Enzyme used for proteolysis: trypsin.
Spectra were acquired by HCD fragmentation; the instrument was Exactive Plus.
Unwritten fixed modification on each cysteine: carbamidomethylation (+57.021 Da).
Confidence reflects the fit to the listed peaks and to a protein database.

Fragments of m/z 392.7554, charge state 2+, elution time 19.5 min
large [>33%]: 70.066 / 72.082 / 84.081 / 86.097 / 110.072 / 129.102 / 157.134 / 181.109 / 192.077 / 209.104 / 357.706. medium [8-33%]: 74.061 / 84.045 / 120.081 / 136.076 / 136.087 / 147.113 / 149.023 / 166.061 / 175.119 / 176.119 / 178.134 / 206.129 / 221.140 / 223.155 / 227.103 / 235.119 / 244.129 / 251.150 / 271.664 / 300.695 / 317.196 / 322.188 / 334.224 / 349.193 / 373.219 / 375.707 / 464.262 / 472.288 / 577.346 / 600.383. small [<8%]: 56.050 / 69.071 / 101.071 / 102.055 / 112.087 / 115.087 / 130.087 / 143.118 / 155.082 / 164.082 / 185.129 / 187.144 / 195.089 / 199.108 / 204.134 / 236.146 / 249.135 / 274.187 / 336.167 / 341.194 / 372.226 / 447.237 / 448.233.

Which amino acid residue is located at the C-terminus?
The residue is arginine (R).

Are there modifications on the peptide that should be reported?
The answer is no.

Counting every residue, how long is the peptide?
7 amino acid residues.

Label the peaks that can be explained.
175.119 is y1 +R, 373.219 is y3 +PT, 472.288 is y4 +V, 600.383 is y5 +K, 300.695 is y5^2, 185.129 is b2 +AI, 157.134 is a2, 70.066 is immonium P, 72.082 is immonium V, 74.061 is immonium T, 84.081 is immonium K-NH3, 86.097 is immonium L/I, 112.087 is immonium R-NH3

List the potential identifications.
AIKVPTR
Reliability: 0.90

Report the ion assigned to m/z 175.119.
For m/z 175.119, the assignment is y1: the last residue (R), charge 1+.

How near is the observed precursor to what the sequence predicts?
theoretical_mz=392.7556; error=-0.5 ppm.

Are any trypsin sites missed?
Cleavage was missed after K3, for a total of 1.